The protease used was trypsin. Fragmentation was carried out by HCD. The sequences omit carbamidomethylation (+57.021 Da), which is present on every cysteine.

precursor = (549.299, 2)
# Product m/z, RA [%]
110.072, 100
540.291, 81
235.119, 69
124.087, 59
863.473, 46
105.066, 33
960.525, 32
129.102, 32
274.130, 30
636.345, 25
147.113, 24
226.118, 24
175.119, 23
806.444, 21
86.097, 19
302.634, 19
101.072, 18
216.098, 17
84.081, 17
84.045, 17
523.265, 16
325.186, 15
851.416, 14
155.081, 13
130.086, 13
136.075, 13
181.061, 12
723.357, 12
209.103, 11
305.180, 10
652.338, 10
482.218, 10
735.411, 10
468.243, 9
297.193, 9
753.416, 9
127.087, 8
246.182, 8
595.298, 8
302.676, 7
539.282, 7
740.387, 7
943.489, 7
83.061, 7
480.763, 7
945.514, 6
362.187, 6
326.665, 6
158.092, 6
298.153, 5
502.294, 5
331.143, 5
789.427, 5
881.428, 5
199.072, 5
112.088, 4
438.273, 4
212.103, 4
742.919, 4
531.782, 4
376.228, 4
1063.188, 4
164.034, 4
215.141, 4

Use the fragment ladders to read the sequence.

Given a precursor m/z of 549.299 and a charge of 2+, the neutral mass equals 1096.583 Da.

Start at 19.018 (water plus a proton) and follow the y series from the C-terminus:
y1 175.119: +156.101 = R
y? 523.265: +348.146 = residues not identified by this step
y? 636.345: +113.080 = L/I
y? 735.411: +99.066 = V
y? 806.444: +71.033 = A
y? 863.473: +57.029 = G
y? 960.525: +97.052 = P
Mass difference, last y ion to MH+: 137.07 = H

Putting the steps together: HPGAVL(348.146 Da)R. This is not a full sequence. Read L as L or I.

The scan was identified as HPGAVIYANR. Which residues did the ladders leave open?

YAN weighs 348.143, for the gap of 348.146.
Whole peptide: calculated 1096.578 Da, measured 1096.583.

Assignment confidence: 0.99
Peak identities: 175.119 [y(1)] | 523.265 [y(4)] | 636.345 [y(5)] | 735.411 [y(6)] | 806.444 [y(7)] | 863.473 [y(8)] | 960.525 [y(9)] | 480.763 [y(9)²⁺] | 235.119 [b(2)] | 158.092 [y(1)-NH3] | 789.427 [y(7)-NH3] | 943.489 [y(9)-NH3] | 274.130 [b(3)-H2O] | 540.291 [parent-H2O²⁺] | 127.087 [internal PG-CO] | 155.081 [internal PG] | 226.118 [internal PGA] | 325.186 [internal PGAV] | 438.273 [internal PGAVI] | 86.097 [imm(L/I)] | 110.072 [imm(H)] | 112.088 [imm(R-NH3)] | 136.075 [imm(Y)]